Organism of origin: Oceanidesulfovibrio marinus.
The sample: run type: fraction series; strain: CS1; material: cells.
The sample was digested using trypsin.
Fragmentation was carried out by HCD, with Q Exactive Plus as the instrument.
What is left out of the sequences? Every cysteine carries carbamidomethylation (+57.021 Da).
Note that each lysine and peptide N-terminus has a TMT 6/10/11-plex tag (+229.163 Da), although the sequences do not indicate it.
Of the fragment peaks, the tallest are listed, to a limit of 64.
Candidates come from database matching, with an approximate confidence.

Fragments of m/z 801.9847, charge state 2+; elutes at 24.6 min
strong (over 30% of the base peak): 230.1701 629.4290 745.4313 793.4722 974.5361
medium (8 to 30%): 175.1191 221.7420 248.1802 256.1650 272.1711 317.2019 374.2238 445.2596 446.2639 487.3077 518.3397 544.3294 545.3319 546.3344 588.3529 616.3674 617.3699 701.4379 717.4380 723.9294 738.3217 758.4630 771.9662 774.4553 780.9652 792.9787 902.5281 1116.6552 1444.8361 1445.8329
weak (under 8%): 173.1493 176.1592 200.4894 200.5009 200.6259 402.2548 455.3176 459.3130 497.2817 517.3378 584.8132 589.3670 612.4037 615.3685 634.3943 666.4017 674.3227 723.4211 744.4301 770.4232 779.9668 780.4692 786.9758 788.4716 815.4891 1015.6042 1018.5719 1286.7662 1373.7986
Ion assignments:
175.1191,y1
230.1701,intact tag
272.1711,y2
317.2019,b1
374.2238,b2
455.3176,internal KP
459.3130,a3
487.3077,b3
544.3294,internal ADK
588.3529,b4
612.4037,y3-NH3
615.3685,y9++
629.4290,y3
666.4017,b9++
701.4379,b5
788.4716,b6
792.9787,precursor-H2O++
793.4722,precursor-NH3++
815.4891,y5
902.5281,y6
974.5361,b8
1015.6042,y7
1116.6552,y8
1286.7662,y10
Potential peptides:
1. SGLTISADKPR - 0.99
Chemical formula: C64[13C]8H125N17[15N]2O21
Error: +2.6 ppm
Explained intensity: 51%
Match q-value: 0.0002
Organism: Oceanidesulfovibrio marinus
Observed mass: 1601.955 Da
Residues whose order the peaks leave open: A7-D8